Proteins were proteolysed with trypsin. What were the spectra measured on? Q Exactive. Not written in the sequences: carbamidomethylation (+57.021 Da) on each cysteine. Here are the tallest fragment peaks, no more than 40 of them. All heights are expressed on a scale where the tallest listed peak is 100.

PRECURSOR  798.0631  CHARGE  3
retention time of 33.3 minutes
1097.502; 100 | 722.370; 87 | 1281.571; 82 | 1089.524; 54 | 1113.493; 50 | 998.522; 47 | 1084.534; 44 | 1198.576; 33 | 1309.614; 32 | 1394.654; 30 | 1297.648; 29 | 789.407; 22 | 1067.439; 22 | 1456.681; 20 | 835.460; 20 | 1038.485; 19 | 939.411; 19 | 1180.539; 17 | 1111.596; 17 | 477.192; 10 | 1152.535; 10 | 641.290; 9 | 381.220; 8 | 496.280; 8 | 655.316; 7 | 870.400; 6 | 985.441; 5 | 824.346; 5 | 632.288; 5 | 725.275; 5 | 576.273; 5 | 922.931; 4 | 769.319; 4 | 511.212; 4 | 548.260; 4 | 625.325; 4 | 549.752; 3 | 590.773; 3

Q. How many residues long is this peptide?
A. 22 residues long.

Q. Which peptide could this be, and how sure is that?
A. TISGEQHGEVGGEIYLPESYVK
How sure: very high
Runners-up: -

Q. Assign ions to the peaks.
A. 496.280 y4; 548.260 b11++; 625.325 y5; 632.288 b13-H2O++; 641.290 b13++; 722.370 y6; 835.460 y7; 939.411 b9; 998.522 y8; 1038.485 b10; 1089.524 y20++; 1111.596 y9; 1152.535 b12; 1281.571 b13; 1297.648 y11; 1394.654 b14

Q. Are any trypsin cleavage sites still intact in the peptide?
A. No.